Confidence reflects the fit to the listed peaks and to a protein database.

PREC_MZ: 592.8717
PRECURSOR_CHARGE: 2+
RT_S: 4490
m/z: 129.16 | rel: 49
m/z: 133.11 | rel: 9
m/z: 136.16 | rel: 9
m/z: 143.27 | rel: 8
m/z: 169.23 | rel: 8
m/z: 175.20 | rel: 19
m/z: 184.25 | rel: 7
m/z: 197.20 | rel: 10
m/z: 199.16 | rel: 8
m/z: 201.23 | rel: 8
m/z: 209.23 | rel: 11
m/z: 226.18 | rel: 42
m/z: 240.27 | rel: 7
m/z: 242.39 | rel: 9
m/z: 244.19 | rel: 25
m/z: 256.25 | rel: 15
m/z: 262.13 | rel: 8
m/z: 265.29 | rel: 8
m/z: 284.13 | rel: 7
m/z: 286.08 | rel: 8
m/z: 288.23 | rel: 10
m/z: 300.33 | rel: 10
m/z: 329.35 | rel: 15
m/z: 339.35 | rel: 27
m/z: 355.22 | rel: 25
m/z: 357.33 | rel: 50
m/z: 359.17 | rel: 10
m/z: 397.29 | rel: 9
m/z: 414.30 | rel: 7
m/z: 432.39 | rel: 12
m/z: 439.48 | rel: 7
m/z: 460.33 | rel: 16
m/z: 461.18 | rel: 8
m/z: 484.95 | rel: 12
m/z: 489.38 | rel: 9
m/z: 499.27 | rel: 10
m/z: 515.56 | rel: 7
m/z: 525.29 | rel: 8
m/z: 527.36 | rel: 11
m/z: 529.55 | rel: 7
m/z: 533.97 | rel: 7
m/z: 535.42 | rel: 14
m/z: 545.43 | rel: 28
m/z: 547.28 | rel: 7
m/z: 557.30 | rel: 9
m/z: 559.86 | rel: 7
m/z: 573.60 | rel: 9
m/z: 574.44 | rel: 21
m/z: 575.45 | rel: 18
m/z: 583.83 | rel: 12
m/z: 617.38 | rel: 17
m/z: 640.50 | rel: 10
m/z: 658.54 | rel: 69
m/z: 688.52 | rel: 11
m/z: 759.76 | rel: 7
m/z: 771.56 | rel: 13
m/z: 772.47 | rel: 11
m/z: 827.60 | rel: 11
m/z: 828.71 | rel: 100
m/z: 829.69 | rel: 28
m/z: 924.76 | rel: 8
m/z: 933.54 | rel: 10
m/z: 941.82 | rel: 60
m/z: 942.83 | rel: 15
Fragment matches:
y1+ +R: 175.20
y4+ +GVT: 432.39
y5+ +L: 545.43
y6+ +L: 658.54
y7+ +I: 771.56
y8+ +G: 828.71
y9+ +L: 941.82
y10++ +K: 535.42
b2+ +DK: 244.19
b3+ +L: 357.33
b5+ +GI: 527.36
b6+ +L: 640.50
b2-H2O+: 226.18
b3-H2O+: 339.35
b4-NH3+: 397.29
a3+: 329.35
precursor-H2O++: 583.83
y8+ isotope: 829.69
y9+ isotope: 942.83
Likeliest peptide: DKLGILLGVTR (99%)
Mods: none
Precursor mass error: -0.0 ppm
Backbone bonds with an ion: 8 of 10
Observed mass: 1183.729 Da

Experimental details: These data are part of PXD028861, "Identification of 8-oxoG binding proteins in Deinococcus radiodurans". Sample: Deinococcus radiodurans R1 = ATCC 13939 = DSM 20539. Lysates were pulled down with biotinylated 8-oxoG or unmodified 24-mer RNA on streptavidin beads and eluted with high salt. The eluate was run briefly into SDS-PAGE and digested with trypsin in-gel. LC-MS/MS on Orbitrap, with Sequest HT spectral counting. Protein digestion was performed with trypsin. Peptides were fragmented with HCD. Fragment masses are of low resolution, good to about 0.5 m/z.